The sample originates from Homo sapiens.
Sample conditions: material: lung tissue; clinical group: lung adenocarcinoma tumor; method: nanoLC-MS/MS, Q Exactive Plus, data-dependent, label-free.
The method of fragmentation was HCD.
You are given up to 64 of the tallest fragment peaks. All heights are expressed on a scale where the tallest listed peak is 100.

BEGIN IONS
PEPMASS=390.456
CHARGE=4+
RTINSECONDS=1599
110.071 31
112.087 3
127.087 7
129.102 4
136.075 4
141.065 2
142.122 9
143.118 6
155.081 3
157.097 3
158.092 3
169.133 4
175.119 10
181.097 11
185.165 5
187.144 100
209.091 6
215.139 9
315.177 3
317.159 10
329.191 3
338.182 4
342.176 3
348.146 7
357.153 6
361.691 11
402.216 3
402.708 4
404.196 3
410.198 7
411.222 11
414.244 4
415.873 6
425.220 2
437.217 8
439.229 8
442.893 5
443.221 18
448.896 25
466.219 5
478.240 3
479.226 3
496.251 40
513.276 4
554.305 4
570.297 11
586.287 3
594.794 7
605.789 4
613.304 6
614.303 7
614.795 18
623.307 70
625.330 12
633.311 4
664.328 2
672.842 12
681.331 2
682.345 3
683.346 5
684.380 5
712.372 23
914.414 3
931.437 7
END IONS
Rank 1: TIVGTRPSNHGTYR
Conf.: 99%
Other contenders: none
Formula: C66H107N23O21
Matched intensity: 65%
Species: Homo sapiens
Measured neutral mass: 1557.795 Da
Peak annotations: imm. H = 110.071; imm. R-17 = 112.087; int VG-28 = 129.102; imm. Y = 136.075; int VG = 157.097; y1-17 = 158.092; y1 = 175.119; a2 = 187.144; b2 = 215.139; int GTR = 315.177; y5^2 = 317.159; y2 = 338.182; int VGTR = 414.244; y11^3 = 415.873; y3 = 439.229; y12^3 = 448.896; y8^2 = 466.219; y4-18 = 478.240; y4-17 = 479.226; y4 = 496.251; y10-17^2 = 586.287; y10^2 = 594.794; y11-18^2 = 614.303; y11-17^2 = 614.795; y11^2 = 623.307; y5 = 633.311; y12-17^2 = 664.328; y12^2 = 672.842; y8-17 = 914.414; y8 = 931.437